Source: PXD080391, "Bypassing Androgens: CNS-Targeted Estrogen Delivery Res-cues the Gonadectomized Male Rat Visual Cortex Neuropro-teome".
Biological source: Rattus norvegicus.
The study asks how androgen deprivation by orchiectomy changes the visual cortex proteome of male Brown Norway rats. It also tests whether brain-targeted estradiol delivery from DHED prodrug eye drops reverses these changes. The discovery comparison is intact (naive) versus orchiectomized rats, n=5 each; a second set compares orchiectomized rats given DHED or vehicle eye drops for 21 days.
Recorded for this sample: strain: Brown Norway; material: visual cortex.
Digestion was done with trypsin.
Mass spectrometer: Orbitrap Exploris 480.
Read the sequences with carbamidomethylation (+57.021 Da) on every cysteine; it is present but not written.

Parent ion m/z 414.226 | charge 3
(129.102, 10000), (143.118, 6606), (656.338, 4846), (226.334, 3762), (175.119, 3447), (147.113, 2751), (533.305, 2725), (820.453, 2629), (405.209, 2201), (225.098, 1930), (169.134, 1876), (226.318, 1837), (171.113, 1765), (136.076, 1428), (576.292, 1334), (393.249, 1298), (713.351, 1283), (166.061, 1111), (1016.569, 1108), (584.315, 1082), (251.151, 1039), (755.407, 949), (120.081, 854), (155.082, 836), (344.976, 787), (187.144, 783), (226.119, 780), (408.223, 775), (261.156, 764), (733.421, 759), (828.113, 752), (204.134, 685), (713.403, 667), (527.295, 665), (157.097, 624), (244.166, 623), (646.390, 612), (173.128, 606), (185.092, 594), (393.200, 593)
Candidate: HSPVSSIKTER
Confidence in the match: very strong, 99%
PTMs: none | Calculated monoisotopic mass: 1239.6571 Da | Explained intensity: 23% | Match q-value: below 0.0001 | Precursor neutral mass: 1239.656 Da | Order not shown by the fragments: H1-S2, P3-V4, T9-E10
Matched peaks: 175.12: y1; 405.21: y3; 533.31: y4; 646.39: y5; 733.42: y6; 820.45: y7; 1016.57: y9; 225.10: b2; 408.22: precursor-18^3